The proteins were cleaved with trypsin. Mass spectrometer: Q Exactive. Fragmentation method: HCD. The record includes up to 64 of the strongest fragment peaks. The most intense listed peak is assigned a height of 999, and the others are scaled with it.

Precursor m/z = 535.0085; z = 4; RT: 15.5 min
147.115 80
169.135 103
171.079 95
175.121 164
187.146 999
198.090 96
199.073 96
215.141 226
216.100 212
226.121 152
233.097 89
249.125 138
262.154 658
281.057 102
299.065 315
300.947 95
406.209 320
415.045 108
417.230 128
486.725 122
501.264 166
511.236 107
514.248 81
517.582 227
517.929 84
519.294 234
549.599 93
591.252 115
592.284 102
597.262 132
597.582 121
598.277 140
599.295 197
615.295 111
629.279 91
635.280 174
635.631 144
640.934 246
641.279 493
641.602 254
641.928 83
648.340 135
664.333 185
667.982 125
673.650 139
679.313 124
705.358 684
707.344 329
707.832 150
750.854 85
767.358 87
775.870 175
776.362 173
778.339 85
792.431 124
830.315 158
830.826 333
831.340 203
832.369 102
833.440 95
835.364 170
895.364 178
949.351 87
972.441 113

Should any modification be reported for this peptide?
No, none.

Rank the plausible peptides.
TNEEIHSESYNKGEISSGR (99%)

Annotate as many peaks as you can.
* 175.121 = y1
* 198.090 = b2-H2O
* 199.073 = b2-NH3
* 216.100 = b2
* 406.209 = y4
* 417.230 = y8(2+)
* 517.582 = y14(3+)
* 519.294 = y5
* 599.295 = y11(2+)
* 648.340 = y6
* 679.313 = y18(3+)
* 705.358 = y7
* 707.344 = y13(2+)
* 707.832 = b12-H2O(2+)
* 767.358 = y14-NH3(2+)
* 775.870 = y14(2+)
* 833.440 = y8

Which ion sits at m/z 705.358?
The m/z 705.358 peak is y7, meaning the last 7 residues (GEISSGR), charge 1+.

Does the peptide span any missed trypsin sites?
No cut occurred after K12, so the count is 1.

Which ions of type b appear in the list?
b2.

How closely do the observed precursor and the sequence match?
The m/z should be 535.0003 in theory, so the error is +15.4 ppm.